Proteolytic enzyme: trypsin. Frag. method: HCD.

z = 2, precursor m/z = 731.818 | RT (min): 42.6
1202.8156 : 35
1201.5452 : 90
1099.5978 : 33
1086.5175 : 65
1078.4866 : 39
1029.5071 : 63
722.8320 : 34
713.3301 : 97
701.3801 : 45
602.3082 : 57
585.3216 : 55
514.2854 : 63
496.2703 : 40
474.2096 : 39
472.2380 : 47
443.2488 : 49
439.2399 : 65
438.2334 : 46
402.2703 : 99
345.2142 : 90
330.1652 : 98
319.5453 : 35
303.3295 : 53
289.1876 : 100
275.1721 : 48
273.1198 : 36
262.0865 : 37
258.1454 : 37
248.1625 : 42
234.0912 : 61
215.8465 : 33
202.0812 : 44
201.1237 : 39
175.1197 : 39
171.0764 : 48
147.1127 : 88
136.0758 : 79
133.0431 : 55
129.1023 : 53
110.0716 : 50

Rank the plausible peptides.
C(cam)TDGPC(cam)AVEQPTK (confidence 99%)

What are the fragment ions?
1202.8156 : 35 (?)
1201.5452 : 90 (y11)
1099.5978 : 33 (?)
1086.5175 : 65 (y10)
1078.4866 : 39 (?)
1029.5071 : 63 (y9)
722.8320 : 34 (?)
713.3301 : 97 (?)
701.3801 : 45 (y6)
602.3082 : 57 (y5)
585.3216 : 55 (?)
514.2854 : 63 (?)
496.2703 : 40 (?)
474.2096 : 39 (?)
472.2380 : 47 (?)
443.2488 : 49 (?)
439.2399 : 65 (?)
438.2334 : 46 (?)
402.2703 : 99 (?)
345.2142 : 90 (y3)
330.1652 : 98 (?)
319.5453 : 35 (?)
303.3295 : 53 (?)
289.1876 : 100 (?)
275.1721 : 48 (?)
273.1198 : 36 (?)
262.0865 : 37 (b2)
258.1454 : 37 (?)
248.1625 : 42 (y2)
234.0912 : 61 (a2)
215.8465 : 33 (?)
202.0812 : 44 (?)
201.1237 : 39 (?)
175.1197 : 39 (?)
171.0764 : 48 (?)
147.1127 : 88 (y1)
136.0758 : 79 (?)
133.0431 : 55 (a1)
129.1023 : 53 (y1-H2O)
110.0716 : 50 (?)

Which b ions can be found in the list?
b2.

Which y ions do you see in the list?
y1, y2, y3, y5, y6, y9, y10 and y11.

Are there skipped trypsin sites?
No.